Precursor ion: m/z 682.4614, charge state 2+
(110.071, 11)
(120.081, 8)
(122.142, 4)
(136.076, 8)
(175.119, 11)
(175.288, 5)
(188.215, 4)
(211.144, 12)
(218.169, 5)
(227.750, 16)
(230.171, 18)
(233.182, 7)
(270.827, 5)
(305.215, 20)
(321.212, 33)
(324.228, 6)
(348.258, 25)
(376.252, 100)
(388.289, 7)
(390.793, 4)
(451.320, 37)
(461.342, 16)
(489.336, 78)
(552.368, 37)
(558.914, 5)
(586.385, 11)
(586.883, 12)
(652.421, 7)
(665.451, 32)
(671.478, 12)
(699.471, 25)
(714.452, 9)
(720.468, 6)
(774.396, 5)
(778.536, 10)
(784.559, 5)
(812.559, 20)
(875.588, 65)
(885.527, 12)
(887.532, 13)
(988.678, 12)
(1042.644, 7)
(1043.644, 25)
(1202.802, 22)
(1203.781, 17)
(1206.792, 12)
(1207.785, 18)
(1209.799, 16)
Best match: [+304.2071]-ALPLLTK[+304.2071]
ID confidence: 99%
Modified residues: a TMTpro tag on the N-terminus and a TMTpro tag on K7; Calculated monoisotopic mass: 1362.9096 Da; Intensity explained: 61%; Backbone bonds with an ion: 6 of 6; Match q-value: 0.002; Observed mass: 1362.908 Da
Peaks accounted for: 451.32 [y1+] | 552.37 [y2+] | 665.45 [y3+] | 778.54 [y4+] | 875.59 [y5+] | 988.68 [y6+] | 376.25 [b1+] | 489.34 [b2+] | 586.39 [b3+] | 699.47 [b4+] | 812.56 [b5+] | 348.26 [a1+] | 461.34 [a2+] | 671.48 [a4+] | 784.56 [a5+] | 211.14 [int(LP)] | 324.23 [int(LPL)] | 305.22 [tag ion]

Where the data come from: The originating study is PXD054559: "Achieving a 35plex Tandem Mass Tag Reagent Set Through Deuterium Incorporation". The sample was sourced from Homo sapiens. Sample details: material: cells. The digestion used trypsin. Fragmented by HCD.